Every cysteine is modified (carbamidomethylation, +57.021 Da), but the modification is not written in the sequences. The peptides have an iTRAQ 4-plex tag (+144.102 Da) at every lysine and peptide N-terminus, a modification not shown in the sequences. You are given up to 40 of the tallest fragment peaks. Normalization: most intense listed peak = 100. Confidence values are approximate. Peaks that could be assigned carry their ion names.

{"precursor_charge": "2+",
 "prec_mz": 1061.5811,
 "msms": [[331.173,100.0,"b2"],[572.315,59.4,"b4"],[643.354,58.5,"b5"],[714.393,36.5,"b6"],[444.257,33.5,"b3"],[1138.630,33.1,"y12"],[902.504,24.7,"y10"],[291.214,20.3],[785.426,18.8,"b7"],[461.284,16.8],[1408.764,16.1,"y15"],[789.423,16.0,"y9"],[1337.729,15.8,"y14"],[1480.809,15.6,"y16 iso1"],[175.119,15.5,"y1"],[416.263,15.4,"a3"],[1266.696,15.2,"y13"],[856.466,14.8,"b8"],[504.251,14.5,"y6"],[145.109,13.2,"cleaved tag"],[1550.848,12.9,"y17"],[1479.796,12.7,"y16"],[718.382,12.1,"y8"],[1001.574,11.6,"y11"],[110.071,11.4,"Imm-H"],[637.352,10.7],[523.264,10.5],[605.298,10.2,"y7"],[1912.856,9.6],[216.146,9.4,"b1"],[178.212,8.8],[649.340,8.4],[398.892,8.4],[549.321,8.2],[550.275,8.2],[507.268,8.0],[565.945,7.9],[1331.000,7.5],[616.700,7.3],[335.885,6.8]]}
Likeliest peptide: ADLQAAAAQHVLALTGAGSGR - confident
Formula: C87[13C]3H152N29[15N]O29
Calculated monoisotopic mass: 2121.1412 Da
Precursor mass error: +3.0 ppm
Explained intensity: 80%
Bonds covered: 16 of 20
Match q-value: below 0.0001
From protein: Protein HGH1 homolog (Hgh1, Q8C3I8)
Precursor neutral mass: 2121.148 Da
Order taken from the database: G16-G20

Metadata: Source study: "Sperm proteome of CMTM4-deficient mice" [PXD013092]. Sample organism: Mus musculus. Conditions of this sample: material: sperm; itraq mix: Cmtm4 knockout and wild type. Digested with trypsin. Analysis was carried out on Q Exactive.